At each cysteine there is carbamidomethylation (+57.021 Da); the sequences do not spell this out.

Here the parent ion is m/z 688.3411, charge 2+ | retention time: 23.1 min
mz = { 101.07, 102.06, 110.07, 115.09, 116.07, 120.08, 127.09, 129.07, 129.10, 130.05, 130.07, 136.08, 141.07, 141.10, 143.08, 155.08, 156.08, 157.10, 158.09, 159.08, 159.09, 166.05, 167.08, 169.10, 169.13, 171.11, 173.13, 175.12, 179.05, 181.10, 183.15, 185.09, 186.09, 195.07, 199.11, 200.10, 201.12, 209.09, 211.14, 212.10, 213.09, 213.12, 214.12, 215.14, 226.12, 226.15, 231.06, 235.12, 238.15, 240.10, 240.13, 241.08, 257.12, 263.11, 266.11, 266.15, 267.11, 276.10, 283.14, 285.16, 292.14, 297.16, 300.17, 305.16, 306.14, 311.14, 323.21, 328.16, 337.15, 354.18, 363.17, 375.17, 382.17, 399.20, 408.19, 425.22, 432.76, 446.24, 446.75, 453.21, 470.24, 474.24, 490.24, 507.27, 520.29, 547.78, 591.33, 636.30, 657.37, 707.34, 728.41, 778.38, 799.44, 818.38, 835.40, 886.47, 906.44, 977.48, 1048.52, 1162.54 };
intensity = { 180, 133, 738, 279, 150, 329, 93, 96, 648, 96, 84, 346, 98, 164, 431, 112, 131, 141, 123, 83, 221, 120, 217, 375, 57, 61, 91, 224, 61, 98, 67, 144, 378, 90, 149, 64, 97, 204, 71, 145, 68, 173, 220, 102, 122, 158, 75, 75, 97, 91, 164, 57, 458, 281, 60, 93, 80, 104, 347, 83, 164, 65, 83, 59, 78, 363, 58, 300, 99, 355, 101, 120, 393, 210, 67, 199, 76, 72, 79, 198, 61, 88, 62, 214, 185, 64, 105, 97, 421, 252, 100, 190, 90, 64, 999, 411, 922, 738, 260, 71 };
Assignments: immonium E = 102.06, a2 = 115.09, immonium F = 120.08, b2 = 143.08, y1-NH3 = 158.09, y1 = 175.12, int(AAG) = 200.10, b3 = 214.12, int(AAN) = 257.12, a4 = 300.17, y2-NH3 = 305.16, b4-NH3 = 311.14, b4 = 328.16, b5-NH3 = 382.17, b5 = 399.20, b6-NH3 = 453.21, b6 = 470.24, y4-NH3 = 490.24, y4 = 507.27, y5 = 636.30, y6 = 707.34, y7 = 778.38, y8-NH3 = 818.38, y8 = 835.40, y9 = 906.44, y10 = 977.48, y11 = 1048.52
Best candidate: AAANAAAGAAENAFR (very high)
Modifications: none
Chemical formula: C57H90N20O20
Theoretical neutral mass: 1374.6640 Da
Mass error: +2.6 ppm
Explained intensity: 41%
Source protein: Secretory carrier-associated membrane protein 3 (SCAMP3, O14828)
Position in protein: 331-345
Species: Homo sapiens
Precursor neutral mass: 1374.668 Da

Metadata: Derived from Homo sapiens. Recorded for this sample: strain: EBV-transformed B-lymphoblastoid cell line; material: cells; medium: RPMI with 10% fetal calf serum; extract: HLA-DQ bound peptides, anti-DQ affinity purification and acid elution; method: nano-LC C18, Q Exactive data-dependent acquisition, positive mode. Ion dissociation was performed by HCD.